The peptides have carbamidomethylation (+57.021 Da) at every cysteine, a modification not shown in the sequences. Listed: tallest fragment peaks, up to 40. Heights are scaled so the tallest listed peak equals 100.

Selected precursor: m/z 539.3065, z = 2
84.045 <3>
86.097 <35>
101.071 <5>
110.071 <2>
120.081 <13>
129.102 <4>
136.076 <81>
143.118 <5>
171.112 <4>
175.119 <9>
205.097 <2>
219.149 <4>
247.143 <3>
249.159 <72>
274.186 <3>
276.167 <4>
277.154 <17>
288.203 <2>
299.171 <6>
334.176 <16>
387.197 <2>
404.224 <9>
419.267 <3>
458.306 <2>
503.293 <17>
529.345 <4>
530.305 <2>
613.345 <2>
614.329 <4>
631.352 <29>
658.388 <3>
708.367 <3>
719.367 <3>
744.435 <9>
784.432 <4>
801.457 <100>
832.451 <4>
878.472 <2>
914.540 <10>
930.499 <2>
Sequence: YLGLQVQTR
Confidence in the match: very strong
Mods: none
Error: +0.6 ppm
Explained intensity: 88%
Bond coverage: 8 of 8
Taxon: Amycolatopsis mediterranei
Precursor neutral mass: 1076.598 Da
Residues the ladder does not order: none
Fragment matches: y1 (175.119); y2 (276.167); y3 (404.224); y4 (503.293); y5 (631.352); y6 (744.435); y7 (801.457); y8 (914.540); b2 (277.154); b3 (334.176); y3-NH3 (387.197); y5-H2O (613.345); y5-NH3 (614.329); b7-H2O (784.432); a2 (249.159); parent-H2O++ (530.305); int LG-CO (143.118); int LG (171.112); int GLQ (299.171); immonium Q-NH3 (84.045); immonium L/I (86.097); immonium Q (101.071); immonium Y (136.076)
Another precursor seems to contribute: FGSQEAGLLR (2+), giving b2 (205.097); y2 (288.203); y4 (458.306); y5 (529.345); y6 (658.388); y9 (930.499)

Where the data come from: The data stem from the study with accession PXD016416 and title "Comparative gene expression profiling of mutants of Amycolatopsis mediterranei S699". Origin (species): Amycolatopsis mediterranei S699. Experimental condition: material: cells. The proteins underwent trypsin digestion. Instrument of acquisition: Q Exactive.